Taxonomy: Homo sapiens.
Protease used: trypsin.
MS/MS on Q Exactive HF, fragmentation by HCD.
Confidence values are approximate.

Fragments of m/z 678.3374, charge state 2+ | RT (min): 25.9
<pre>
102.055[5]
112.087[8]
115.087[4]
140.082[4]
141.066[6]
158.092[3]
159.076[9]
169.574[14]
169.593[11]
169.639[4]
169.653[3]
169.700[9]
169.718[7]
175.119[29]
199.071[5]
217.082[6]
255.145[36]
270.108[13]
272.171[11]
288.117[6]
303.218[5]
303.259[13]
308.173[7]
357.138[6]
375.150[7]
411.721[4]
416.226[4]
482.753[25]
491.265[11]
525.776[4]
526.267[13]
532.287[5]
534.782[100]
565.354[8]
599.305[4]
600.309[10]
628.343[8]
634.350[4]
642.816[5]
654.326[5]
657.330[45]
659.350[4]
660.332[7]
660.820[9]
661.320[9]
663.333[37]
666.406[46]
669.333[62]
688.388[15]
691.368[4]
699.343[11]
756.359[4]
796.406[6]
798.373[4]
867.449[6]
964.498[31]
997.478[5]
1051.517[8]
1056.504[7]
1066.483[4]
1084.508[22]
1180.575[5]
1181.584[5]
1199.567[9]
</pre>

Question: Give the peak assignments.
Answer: 175.12 [y1 +R], 272.17 [y2 +P], 416.23 [y4 +GS], 600.31 [y6 +PS], 657.33 [y7 +G], 491.27 [y10++ +PAR], 534.78 [y11++ +S], 599.31 [y12++ +E], 642.82 [y13++ +S], 159.08 [b2 +AS], 288.12 [b3 +E], 375.15 [b4 +S], 699.34 [b7 +PAR], 756.36 [b8 +G], 997.48 [b11 +PSG], 1084.51 [b12 +S], 158.09 [y1-NH3], 255.15 [y2-NH3], 796.41 [y8-NH3], 867.45 [y9-NH3], 964.50 [y10-NH3], 482.75 [y10-NH3++], 1051.52 [y11-NH3], 525.78 [y11-H2O++], 526.27 [y11-NH3++], 1180.58 [y12-NH3], 141.07 [b2-H2O], 270.11 [b3-H2O], 357.14 [b4-H2O], 1066.48 [b12-H2O], 1056.50 [a12], 669.33 [precursor-H2O++], 199.07 [int(SE-H2O)], 217.08 [int(SE)], 102.06 [immonium E], 112.09 [immonium R-NH3], 1181.58 [y12-NH3 isotope]

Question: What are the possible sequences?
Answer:
  ASESPARGPSGSPR - 0.99

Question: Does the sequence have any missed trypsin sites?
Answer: The peptide has 1, after R7.

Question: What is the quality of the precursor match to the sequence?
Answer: m/z calculated: 678.3367. Resulting error: +1.0 ppm.